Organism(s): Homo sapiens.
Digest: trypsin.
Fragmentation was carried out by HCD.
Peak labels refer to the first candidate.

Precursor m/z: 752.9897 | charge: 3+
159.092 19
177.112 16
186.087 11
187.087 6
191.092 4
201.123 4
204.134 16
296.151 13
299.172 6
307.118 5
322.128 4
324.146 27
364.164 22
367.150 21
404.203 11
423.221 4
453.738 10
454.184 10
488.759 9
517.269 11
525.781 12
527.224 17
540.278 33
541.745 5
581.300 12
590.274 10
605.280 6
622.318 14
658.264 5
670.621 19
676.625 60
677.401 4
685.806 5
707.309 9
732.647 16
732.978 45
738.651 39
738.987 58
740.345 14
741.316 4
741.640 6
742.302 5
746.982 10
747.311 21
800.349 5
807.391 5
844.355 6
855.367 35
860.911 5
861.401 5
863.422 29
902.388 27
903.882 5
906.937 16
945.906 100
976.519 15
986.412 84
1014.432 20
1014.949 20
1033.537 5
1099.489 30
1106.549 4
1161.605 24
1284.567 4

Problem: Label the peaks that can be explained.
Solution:
y(2)	204.134
y(3)	364.164
y(4)	527.224
y(5)	658.264
y(6)	844.355
y(14)(2+)	902.388
y(15)(2+)	945.906
y(16)(2+)	1014.432
y(16)(3+)	676.625
b(2)	367.150
b(3)	454.184
b(11)(2+)	707.309
b(12)(2+)	800.349
precursor-H2O(3+)	746.982
precursor-NH3(3+)	747.311
immonium W	159.092

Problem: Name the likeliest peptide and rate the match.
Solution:
  [Carbamyl]-WHSGERPFVC[Carbamidomethyl]NWMYC[Carbamidomethyl]GK [firm]